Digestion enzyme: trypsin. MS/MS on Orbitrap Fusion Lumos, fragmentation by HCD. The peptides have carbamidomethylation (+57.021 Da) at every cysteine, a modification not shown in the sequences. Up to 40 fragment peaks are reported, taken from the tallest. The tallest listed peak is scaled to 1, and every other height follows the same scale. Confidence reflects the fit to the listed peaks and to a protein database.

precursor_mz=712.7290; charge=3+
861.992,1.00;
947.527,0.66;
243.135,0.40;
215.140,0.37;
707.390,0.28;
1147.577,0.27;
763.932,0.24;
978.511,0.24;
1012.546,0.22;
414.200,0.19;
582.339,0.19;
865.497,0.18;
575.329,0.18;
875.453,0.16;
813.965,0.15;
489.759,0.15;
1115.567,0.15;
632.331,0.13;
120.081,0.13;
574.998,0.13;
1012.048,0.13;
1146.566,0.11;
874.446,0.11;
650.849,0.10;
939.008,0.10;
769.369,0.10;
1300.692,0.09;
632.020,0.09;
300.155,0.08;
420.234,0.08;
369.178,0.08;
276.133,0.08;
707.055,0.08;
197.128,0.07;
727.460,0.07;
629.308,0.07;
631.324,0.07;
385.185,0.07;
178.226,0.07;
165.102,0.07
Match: LEGNPVILGKHPNSFICLK [0.99]
Modified residues: only the fixed ones
Formula: C97H158N26O26S
Calculated mass: 2135.1561 Da
Backbone bonds with an ion: 10 of 18
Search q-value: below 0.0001
Precursor neutral mass: 2135.165 Da
Residues the ladder does not order: P5-V6, G9-K10, P12-I16, C17-K19
Marked peaks: y15++ (861.99), y17++ (947.53), b2 (243.14), a2 (215.14), y12++ (707.39), y13++ (763.93), y8 (978.51), y18++ 13C (1012.55), b4 (414.20), y8++ (489.76), y9 (1115.57), immonium F (120.08), y18++ (1012.05), y11++ (650.85), y11 (1300.69), y17+++ (632.02), b3 (300.16), y3 (420.23), p-NH3+++ (707.06), int(PV) (197.13)